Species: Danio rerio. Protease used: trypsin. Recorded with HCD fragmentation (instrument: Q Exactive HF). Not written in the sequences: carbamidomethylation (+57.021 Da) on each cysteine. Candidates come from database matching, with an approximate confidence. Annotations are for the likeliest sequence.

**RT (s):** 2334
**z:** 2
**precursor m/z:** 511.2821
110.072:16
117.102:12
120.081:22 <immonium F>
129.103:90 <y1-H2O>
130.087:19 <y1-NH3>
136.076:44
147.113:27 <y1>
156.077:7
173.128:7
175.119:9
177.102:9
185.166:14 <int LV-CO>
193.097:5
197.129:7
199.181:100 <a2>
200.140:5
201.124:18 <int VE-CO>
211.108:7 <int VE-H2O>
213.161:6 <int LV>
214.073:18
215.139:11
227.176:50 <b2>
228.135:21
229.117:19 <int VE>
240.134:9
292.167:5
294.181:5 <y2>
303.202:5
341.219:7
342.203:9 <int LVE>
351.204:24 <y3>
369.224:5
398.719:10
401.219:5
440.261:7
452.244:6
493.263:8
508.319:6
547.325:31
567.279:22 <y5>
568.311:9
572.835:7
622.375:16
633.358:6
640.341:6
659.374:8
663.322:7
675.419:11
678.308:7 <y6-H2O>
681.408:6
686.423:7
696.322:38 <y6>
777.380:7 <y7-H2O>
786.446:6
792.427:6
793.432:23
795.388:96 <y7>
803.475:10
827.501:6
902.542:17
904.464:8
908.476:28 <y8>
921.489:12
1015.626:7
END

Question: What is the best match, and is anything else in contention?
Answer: ILVETDGFK (confident)
Further peaks fit a co-eluting peptide: LLNIQAPPR [z=2] - 175.119 is y1 | 341.219 is b3 | 369.224 is y3 | 440.261 is y4 | 681.408 is y6